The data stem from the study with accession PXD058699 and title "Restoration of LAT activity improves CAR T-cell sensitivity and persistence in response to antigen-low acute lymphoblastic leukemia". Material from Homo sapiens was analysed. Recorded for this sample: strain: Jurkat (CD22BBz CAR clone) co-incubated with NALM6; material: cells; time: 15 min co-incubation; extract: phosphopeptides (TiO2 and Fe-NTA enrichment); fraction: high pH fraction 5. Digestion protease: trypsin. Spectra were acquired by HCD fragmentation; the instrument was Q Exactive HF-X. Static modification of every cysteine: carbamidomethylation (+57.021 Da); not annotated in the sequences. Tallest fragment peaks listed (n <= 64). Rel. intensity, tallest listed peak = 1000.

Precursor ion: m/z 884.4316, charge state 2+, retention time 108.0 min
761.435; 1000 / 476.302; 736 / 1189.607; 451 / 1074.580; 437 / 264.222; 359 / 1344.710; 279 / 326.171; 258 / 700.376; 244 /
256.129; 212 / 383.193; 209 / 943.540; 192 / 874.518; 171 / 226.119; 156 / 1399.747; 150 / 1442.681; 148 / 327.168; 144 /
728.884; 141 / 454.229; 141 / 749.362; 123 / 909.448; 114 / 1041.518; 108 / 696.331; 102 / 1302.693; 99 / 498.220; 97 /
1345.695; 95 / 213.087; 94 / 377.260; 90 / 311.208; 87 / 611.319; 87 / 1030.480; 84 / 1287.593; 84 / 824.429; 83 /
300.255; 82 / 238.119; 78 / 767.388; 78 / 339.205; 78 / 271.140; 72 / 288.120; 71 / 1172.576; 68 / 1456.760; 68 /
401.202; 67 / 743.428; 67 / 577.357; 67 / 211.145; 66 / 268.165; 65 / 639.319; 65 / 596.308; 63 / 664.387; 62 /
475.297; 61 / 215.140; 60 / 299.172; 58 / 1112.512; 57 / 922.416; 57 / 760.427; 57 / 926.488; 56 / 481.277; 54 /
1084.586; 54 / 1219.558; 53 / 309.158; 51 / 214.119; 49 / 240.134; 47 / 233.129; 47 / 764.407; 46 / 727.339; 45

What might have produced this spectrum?
AAAGPLDMS(+79.97)LPSTPDIK(+4.03) (prob. 0.99)

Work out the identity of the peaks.
211.145: internal-PL | 213.087: internal-PD | 214.119: b3 | 226.119: internal-AGP | 264.222: y2 | 268.165: internal-GPL | 271.140: b4 | 326.171: internal-PLD | 339.205: internal-AGPL | 383.193: internal-GPLD | 476.302: y4 | 481.277: b6 | 498.220: internal-PSTPD | 577.357: y5 | 596.308: b7 | 664.387: y6 | 700.376: y13-98(2+) | 727.339: b8 | 728.884: y14-98(2+) | 743.428: y7-18 | 749.362: y13(2+) | 761.435: y7 | 764.407: y15-98(2+) | 874.518: y8 | 909.448: b10-98 | 943.540: y9-98 | 1041.518: y9 | 1074.580: y10-98 | 1189.607: y11-98 | 1287.593: y11 | 1302.693: y12-98 | 1399.747: y13-98 | 1456.760: y14-98

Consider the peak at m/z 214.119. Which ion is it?
Ion b3 is the peak at m/z 214.119: the first 3 residues (AAA), charge 1+.